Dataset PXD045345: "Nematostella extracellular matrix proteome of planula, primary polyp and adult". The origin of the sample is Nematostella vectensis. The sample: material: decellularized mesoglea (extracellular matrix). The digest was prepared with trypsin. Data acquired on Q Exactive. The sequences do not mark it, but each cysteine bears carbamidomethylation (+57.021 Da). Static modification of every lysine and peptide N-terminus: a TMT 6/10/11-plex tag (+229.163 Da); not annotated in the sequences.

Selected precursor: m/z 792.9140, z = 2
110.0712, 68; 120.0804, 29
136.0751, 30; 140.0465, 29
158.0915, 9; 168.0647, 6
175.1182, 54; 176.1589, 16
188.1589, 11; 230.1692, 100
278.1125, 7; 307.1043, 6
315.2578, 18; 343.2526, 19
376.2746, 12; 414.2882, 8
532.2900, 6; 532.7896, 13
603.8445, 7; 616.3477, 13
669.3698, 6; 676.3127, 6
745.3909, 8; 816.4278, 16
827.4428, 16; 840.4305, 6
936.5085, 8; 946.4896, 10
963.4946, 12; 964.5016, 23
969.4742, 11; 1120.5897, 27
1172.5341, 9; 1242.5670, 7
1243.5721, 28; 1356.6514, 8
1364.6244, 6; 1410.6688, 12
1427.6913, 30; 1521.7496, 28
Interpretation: IASDEAFYNAVR
How sure: secure, 99%
Mods: only the fixed ones; Chemical formula: C68[13C]4H110N17[15N]O22; Monoisotopic mass: 1583.8147 Da; Precursor mass error: -0.8 ppm; Share of listed intensity explained: 46%; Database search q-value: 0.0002; From protein: Calcium-dependent secretion activator (NEMVEDRAFT_v1g162421, A7RT87); Precursor neutral mass: 1583.813 Da
Interpreted peaks: y_1 (175.1182), y_7 (840.4305), y_8 (969.4742), y_11 (1242.5670), b_1 (343.2526), b_2 (414.2882), b_4 (616.3477), b_5 (745.3909), b_6 (816.4278), b_7 (963.4946), y_1-NH3 (158.0915), a_1 (315.2578), immonium F (120.0804), immonium Y (136.0751), intact tag (230.1692)